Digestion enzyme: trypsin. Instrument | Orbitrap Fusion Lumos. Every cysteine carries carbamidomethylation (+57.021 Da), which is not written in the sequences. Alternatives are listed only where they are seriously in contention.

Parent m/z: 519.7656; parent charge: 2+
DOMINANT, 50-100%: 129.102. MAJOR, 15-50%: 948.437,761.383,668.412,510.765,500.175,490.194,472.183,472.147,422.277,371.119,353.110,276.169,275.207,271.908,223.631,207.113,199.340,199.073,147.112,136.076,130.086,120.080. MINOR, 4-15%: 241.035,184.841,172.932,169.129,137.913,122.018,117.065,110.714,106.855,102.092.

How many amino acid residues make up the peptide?
Residue count: 9.

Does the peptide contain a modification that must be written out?
Yes. Mods: cyclisation to pyroglutamate on the N-terminus.

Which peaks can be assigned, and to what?
147.112: y1, 275.207: y2, 422.277: y3, 668.412: y5, 371.119: b4, 129.102: y1-18, 130.086: y1-17, 353.110: b4-18, 500.175: b5-18, 199.073: a2, 510.765: p-18(2+), 276.169: internal FK, 120.080: F immonium

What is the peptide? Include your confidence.
  (pyro)-QDGSFVFKK | 98%

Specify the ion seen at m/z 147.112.
The peak at m/z 147.112 is the ion y1, which here means the last residue (K), charge 1+.

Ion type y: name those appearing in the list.
y1, y2, y3 and y5.